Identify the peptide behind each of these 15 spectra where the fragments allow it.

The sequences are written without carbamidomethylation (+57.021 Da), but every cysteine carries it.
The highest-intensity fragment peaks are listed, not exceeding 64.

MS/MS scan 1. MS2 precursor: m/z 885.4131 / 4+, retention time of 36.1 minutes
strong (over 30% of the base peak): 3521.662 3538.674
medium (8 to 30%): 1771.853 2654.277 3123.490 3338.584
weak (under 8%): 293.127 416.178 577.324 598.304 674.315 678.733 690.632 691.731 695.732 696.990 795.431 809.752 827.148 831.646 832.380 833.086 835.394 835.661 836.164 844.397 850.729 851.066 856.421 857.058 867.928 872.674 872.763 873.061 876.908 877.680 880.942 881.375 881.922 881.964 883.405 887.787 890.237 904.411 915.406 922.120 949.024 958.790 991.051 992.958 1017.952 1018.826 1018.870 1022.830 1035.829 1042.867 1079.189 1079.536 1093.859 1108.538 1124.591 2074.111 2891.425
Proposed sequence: EASQAYEEYHEAVHKAKDEQAAEEFAVETTK
Confidence: 60%
Not ruled out: none of these (confidence 40%)
Annotation: y5 = 577.32, y7 = 795.43, y11++ = 598.30, y27 = 3123.49, y29 = 3338.58, y29++++ = 835.39, b4 = 416.18, b24+++ = 915.41, prec = 3538.67

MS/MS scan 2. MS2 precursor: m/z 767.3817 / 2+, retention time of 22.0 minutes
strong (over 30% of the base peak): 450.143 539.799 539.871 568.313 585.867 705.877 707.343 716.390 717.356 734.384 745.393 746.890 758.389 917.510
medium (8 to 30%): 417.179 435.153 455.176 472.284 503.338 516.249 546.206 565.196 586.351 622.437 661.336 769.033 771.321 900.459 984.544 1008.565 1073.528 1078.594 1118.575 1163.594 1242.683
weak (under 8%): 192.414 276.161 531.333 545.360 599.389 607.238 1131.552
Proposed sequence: no peptide assigned

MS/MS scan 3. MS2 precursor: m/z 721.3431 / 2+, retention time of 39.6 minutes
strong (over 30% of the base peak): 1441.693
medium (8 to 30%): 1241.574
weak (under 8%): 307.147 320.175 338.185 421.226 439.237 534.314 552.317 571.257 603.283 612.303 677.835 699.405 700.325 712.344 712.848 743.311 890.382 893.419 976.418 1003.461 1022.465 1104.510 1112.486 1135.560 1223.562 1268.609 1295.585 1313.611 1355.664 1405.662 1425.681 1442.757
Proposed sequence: QFNIQFDEICK
Confidence: 70%
Not ruled out: none of these (confidence 30%)
Annotation: y2 = 307.15, y10 = 1313.61, b7 = 893.42, b8 = 1022.47, b9 = 1135.56, b10 = 1295.59, prec-H2O++ = 712.34, prec-NH3++ = 712.85, prec = 1441.69

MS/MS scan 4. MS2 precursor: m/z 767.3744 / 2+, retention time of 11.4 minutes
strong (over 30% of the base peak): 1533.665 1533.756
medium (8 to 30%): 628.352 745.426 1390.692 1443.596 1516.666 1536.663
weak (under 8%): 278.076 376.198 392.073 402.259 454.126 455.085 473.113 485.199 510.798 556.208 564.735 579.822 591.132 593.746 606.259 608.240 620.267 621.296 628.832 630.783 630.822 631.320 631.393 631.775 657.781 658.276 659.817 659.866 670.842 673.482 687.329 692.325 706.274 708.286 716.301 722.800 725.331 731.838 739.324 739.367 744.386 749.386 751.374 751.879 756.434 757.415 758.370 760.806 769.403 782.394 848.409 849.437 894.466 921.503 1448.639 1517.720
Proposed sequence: no peptide assigned

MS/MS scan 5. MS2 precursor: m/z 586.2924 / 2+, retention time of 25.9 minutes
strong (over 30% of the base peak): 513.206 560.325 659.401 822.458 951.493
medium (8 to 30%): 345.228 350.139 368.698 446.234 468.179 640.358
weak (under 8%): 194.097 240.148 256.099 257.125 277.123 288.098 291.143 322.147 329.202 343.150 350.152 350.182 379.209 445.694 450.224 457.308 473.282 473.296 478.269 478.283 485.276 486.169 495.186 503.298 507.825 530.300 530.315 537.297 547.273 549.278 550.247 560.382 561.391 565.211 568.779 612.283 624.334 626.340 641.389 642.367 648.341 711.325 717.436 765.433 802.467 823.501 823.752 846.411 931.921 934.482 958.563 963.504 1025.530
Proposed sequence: not identified

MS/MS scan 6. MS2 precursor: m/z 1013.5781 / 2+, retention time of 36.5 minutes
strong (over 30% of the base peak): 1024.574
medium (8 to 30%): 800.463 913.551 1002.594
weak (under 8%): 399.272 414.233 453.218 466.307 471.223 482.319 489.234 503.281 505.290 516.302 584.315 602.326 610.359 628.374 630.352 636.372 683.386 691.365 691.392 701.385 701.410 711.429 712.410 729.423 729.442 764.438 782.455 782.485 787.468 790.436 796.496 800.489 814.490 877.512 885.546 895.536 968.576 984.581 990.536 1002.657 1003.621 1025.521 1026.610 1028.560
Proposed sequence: unassigned

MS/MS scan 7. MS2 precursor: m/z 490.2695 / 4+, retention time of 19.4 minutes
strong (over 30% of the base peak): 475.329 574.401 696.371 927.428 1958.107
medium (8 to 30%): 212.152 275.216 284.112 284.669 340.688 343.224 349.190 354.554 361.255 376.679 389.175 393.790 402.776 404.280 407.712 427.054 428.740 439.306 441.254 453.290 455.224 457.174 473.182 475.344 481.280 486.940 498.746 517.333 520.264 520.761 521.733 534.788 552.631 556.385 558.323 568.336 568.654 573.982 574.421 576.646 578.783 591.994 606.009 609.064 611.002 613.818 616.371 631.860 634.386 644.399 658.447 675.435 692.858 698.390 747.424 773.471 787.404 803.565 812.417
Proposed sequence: unidentified

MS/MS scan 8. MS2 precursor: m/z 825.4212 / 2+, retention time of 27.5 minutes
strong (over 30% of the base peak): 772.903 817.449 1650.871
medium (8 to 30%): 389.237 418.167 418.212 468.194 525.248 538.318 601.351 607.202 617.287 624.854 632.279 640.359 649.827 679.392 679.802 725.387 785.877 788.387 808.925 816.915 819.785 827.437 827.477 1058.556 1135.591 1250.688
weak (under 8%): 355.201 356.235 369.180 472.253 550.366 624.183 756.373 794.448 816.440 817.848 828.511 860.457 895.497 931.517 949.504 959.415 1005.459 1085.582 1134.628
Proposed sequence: no confident match

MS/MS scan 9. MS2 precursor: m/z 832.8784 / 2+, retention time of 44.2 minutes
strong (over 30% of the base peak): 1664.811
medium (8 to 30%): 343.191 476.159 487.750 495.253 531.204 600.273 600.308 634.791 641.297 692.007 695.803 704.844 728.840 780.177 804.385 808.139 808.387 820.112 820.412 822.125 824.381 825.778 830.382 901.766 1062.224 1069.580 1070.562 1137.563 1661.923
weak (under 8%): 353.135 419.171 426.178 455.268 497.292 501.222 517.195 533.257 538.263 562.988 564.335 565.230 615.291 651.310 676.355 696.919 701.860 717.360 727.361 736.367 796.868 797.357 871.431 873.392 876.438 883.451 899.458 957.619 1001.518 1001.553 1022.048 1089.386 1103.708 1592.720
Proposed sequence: NSYYLAVGGSDEYAR
Confidence: 40%
Not ruled out: none of these (confidence 60%)
Annotation: y4 = 538.26, y7 = 797.36, y11 = 1137.56, b5 = 641.30, y8-NH3++ = 419.17, prec-NH3++ = 824.38

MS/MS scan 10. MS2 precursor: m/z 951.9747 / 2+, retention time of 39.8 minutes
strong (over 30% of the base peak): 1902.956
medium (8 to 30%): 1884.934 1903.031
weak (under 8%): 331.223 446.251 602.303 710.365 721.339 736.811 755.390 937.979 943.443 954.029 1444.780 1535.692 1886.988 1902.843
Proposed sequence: unidentified

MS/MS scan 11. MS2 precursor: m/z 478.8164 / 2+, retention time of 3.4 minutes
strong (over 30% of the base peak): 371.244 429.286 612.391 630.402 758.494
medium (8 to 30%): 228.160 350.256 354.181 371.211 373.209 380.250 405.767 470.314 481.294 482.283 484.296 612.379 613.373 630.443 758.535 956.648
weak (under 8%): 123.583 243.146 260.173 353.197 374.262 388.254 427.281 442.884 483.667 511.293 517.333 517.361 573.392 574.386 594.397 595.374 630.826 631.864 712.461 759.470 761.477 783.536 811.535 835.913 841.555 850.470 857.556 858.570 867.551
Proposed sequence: VVKGGKQLK
Confidence: 70%
Not ruled out: none of these (confidence 30%)
Annotation: y3 = 388.25, y6 = 630.40, y7 = 758.49, y8 = 857.56, y8++ = 429.29, b8++ = 405.77, y6-NH3 = 613.37, y7-NH3++ = 371.24, prec-NH3++ = 470.31, internal KGG = 243.15

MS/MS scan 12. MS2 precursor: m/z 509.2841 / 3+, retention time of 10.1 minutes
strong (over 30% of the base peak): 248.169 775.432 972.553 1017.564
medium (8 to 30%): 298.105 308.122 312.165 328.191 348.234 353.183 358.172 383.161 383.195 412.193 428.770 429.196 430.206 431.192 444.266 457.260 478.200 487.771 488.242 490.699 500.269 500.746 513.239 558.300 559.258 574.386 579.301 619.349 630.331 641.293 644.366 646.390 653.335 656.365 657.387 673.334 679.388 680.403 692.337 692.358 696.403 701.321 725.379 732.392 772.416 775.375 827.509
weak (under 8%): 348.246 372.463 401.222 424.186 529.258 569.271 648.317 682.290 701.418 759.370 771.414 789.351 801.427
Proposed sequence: no confident match

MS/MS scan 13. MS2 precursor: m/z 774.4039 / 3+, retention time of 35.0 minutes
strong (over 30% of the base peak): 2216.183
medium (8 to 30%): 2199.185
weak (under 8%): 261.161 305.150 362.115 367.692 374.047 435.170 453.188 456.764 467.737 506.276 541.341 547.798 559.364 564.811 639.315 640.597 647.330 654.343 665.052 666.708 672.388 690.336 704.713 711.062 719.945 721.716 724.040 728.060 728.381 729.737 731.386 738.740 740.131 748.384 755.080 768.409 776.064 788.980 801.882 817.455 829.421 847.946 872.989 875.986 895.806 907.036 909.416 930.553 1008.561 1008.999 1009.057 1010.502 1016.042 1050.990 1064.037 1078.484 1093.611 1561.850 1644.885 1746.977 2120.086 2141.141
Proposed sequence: unassigned

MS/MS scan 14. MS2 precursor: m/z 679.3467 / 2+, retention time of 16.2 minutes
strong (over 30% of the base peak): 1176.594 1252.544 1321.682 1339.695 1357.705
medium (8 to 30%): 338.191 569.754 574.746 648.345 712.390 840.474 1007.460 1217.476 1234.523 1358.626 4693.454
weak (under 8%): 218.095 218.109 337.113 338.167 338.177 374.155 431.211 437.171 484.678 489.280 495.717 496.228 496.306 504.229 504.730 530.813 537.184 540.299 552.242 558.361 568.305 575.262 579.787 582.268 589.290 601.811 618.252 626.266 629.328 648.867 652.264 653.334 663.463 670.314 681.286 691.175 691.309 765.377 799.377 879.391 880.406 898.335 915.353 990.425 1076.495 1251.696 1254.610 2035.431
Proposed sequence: none found

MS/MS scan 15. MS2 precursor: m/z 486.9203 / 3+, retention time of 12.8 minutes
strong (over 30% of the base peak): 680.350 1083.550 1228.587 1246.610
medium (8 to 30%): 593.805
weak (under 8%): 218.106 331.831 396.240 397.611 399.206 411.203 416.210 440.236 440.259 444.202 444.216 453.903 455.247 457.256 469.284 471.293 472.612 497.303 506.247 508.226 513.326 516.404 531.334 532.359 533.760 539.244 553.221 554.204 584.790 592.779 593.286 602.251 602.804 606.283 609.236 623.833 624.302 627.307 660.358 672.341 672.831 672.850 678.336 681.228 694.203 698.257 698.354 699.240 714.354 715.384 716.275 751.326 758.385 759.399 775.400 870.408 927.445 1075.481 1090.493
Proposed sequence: VIYGNHEDTVRR
Confidence: 50%
Not ruled out: none of these (confidence 50%)
Annotation: y4 = 531.33, y6 = 775.40, y9 = 1083.55, y10 = 1246.61, y10+++ = 416.21, y11++ = 680.35, y11+++ = 453.90, y4-H2O = 513.33, y6-NH3 = 758.39, y9-NH3++ = 533.76, y10-H2O = 1228.59

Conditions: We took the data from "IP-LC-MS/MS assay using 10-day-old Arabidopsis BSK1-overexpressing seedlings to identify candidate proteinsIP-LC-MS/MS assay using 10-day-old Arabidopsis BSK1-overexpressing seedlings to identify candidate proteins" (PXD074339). The specimen is from Arabidopsis thaliana. The study seeks proteins that interact with the kinase BSK1 in Arabidopsis. The sample: material: seedlings; time: 10 days; extract: anti-GFP immunoprecipitation. The digest was prepared with trypsin. Acquisition: CID on timsTOF Pro.